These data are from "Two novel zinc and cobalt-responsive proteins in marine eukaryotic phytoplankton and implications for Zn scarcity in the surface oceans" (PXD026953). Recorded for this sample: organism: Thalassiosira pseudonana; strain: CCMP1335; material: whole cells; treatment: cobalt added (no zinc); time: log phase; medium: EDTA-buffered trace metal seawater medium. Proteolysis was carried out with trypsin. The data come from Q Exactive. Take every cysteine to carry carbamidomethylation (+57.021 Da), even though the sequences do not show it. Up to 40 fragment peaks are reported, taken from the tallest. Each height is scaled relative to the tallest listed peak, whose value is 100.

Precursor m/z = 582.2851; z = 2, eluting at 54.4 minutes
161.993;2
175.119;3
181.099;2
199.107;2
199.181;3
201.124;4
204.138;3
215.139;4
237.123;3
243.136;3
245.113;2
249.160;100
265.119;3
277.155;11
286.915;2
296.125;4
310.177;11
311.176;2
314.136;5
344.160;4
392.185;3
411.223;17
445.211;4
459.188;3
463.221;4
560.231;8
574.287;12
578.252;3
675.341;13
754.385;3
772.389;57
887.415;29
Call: YIDPTYTYK
Assignment confidence: almost certain, 99%
Chemical formula: C56H78N10O17
Intensity explained: 85%
Bond coverage: 6 of 8
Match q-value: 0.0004
Neutral mass: 1162.556 Da
Ion assignments: 181.099: PT-H2O internal; 199.107: PT internal; 237.123: TY-CO internal; 249.160: a2; 265.119: TY internal; 277.155: b2; 296.125: DPT-H2O internal; 310.177: y2; 314.136: DPT internal; 392.185: b3; 411.223: y3; 463.221: PTYT internal; 574.287: y4; 675.341: y5; 754.385: y6-H2O; 772.389: y6; 887.415: y7